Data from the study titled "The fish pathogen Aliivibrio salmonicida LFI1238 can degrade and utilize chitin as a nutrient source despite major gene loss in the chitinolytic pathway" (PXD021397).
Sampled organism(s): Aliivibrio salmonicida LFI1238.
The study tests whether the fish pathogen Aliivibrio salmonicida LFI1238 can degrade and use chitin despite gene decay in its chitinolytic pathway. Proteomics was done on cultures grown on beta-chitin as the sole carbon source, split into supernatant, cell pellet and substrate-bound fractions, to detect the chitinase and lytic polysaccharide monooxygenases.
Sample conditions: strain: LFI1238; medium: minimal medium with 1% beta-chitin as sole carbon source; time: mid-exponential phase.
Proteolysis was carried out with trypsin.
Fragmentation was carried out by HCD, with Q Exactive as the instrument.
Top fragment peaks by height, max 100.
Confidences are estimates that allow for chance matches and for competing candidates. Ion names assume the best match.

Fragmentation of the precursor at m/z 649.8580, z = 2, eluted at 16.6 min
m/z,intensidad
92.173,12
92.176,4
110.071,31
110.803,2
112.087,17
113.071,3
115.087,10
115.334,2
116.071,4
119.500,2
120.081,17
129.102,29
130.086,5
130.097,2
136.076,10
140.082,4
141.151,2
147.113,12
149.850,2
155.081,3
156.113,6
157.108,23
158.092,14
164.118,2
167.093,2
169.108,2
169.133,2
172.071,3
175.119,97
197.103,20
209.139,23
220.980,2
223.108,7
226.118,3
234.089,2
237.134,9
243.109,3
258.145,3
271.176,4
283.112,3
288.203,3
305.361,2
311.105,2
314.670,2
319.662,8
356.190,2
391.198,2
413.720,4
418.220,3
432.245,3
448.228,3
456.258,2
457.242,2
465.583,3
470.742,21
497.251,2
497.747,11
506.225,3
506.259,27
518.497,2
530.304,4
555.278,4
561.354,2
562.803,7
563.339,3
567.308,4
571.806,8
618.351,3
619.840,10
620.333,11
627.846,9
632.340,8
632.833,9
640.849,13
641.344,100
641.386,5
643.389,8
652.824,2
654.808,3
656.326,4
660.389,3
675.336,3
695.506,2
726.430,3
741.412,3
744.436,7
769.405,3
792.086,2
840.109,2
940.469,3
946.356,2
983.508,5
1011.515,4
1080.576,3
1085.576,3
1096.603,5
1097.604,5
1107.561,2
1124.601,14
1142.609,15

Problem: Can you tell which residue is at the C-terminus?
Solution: Arginine, symbol R.

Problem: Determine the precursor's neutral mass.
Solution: Neutral mass = 2 × (m/z − 1.00728) = 1297.701 Da.

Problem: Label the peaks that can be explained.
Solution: 175.119 = y1 +R | 288.203 = y2 +L | 530.304 = y5 +GNA | 643.389 = y6 +L | 744.436 = y7 +T | 1085.576 = y10 +FGH | 1142.609 = y11 +G | 571.806 = y11²⁺ | 418.220 = b4 | 555.278 = b5 +H | 656.326 = b6 +T | 769.405 = b7 +L | 413.720 = b8²⁺ +G | 940.469 = b9 +N | 470.742 = b9²⁺ | 1011.515 = b10 +A | 506.259 = b10²⁺ | 1124.601 = b11 +L | 562.803 = b11²⁺ | 157.108 = y1-H2O | 158.092 = y1-NH3 | 271.176 = y2-NH3 | 456.258 = y4-NH3 | 726.430 = y7-H2O | 432.245 = y8-H2O²⁺ | 197.103 = b2-NH3 | 319.662 = b6-H2O²⁺ | 497.251 = b10-H2O²⁺ | 497.747 = b10-NH3²⁺ | 1107.561 = b11-NH3 | 741.412 = a7 | 1096.603 = a11 | 640.849 = precursor-H2O²⁺ | 641.344 = precursor-NH3²⁺ | 172.071 = int GN | 243.109 = int GNA | 356.190 = int LGNA | 110.071 = immonium H | 112.087 = immonium R-NH3 | 120.081 = immonium F | 1097.604 = a11 M+1

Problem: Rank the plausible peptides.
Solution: RGFGHTLGNALR
Estimated confidence: 99%
Other candidates: none